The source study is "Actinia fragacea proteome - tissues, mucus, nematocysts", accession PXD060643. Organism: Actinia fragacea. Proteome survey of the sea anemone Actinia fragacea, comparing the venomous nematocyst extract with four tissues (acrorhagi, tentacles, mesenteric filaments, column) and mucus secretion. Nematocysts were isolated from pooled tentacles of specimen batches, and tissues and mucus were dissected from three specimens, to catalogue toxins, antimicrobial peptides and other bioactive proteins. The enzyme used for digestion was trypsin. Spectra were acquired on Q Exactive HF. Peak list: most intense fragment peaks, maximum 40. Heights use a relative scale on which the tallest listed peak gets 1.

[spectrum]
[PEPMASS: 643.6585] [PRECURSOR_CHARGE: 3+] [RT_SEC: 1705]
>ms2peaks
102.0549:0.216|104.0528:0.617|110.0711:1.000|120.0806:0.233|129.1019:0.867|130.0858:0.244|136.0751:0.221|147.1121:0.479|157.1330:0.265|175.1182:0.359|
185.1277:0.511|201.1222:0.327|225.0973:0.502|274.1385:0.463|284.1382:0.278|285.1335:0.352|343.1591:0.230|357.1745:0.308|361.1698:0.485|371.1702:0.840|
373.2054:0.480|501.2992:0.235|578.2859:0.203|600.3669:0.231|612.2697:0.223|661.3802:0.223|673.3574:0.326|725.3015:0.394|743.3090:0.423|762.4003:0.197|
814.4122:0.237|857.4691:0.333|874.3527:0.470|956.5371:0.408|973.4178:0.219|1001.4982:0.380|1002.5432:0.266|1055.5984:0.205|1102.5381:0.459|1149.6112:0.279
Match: SHSAAASMMVVEQVKPEK - firm
Molecular formula: C81H137N23O27S2; Matched intensity: 52%; From protein: ADP-ribosylation factor GTPase-activating protein 3-like (LOC116289399, A0A6P8HHS7); Location: 321-338
Fragment annotation:
| m/z | ion |
|---|---|
| 102.0549 | E immonium |
| 104.0528 | M immonium |
| 110.0711 | H immonium |
| 129.1019 | y1-H2O |
| 130.0858 | y1-NH3 |
| 147.1121 | y1 |
| 225.0973 | b2 |
| 357.1745 | internal-VEQ |
| 373.2054 | y3 |
| 501.2992 | y4 |
| 600.3669 | y5 |
| 612.2697 | b7 |
| 725.3015 | b8-H2O |
| 743.3090 | b8 |
| 857.4691 | y7 |
| 874.3527 | b9 |
| 956.5371 | y8 |
| 973.4178 | b10 |
| 1055.5984 | y9 |